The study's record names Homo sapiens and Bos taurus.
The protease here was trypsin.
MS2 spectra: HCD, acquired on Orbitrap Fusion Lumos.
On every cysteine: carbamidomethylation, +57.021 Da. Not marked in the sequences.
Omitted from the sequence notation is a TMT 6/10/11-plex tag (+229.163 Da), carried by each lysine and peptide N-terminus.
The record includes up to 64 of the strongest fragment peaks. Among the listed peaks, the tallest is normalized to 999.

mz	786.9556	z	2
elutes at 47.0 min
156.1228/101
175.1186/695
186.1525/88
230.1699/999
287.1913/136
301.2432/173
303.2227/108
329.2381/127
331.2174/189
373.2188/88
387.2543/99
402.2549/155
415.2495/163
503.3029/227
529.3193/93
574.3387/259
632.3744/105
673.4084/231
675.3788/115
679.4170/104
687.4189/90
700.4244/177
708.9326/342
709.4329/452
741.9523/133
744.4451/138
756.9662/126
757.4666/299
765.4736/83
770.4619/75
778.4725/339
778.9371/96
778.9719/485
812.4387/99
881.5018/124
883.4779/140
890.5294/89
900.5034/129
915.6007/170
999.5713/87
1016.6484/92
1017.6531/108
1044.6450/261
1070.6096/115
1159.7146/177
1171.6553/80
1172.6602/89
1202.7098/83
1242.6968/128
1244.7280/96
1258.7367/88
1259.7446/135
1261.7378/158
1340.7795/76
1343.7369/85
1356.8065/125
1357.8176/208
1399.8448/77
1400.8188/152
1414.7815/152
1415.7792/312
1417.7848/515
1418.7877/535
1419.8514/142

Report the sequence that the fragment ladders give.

The precursor m/z of 786.9556 at charge 2+ translates to a neutral mass of 1571.897 Da.

y ions in order from the C-terminus, measured from water plus a proton (19.018):
y1 175.1186: +156.1008 = R
y? 900.5034: +725.3848 = a stretch of undetermined residues
y? 999.5713: +99.0679 = V
y? 1070.6096: +71.0383 = A
y? 1171.6553: +101.0457 = T
y? 1242.6968: +71.0415 = A
Whole peptide (MH+) minus the last y ion: 330.21 = T with the terminal +229.16

b ions in order from the N-terminus, measured from a proton (1.007):
b1 331.2174: +330.2101 = T with the terminal +229.16
b2 402.2549: +71.0375 = A
b3 503.3029: +101.0480 = T
b4 574.3387: +71.0358 = A
b5 673.4084: +99.0697 = V
b6 744.4451: +71.0367 = A
b7 881.5018: +137.0567 = H
From the last b ion to the whole peptide (MH+ - H2O): 673.39 = a stretch of undetermined residues

Joining the ladders at b 881.5018 and y 175.1186: 517.29 = a gap that could be C(+57.02) + K(+229.16)

Putting the steps together: TATAVAH<gap 517.29>R. This is not a full sequence.

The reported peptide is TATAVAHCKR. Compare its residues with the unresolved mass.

Gap 517.29 -> C(+57.02)K(+229.16) (517.289)
Peptide mass: 1571.897 Da (calculated).

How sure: near certain, 99%
Assignments: 175.1186 y1; 230.1699 intact tag; 303.2227 a1; 331.2174 b1; 402.2549 b2; 503.3029 b3; 574.3387 b4; 673.4084 b5; 675.3788 y3-NH3; 744.4451 b6; 812.4387 y4-NH3; 881.5018 b7; 883.4779 y5-NH3; 900.5034 y5; 999.5713 y6; 1070.6096 y7; 1171.6553 y8; 1172.6602 y8 iso1; 1242.6968 y9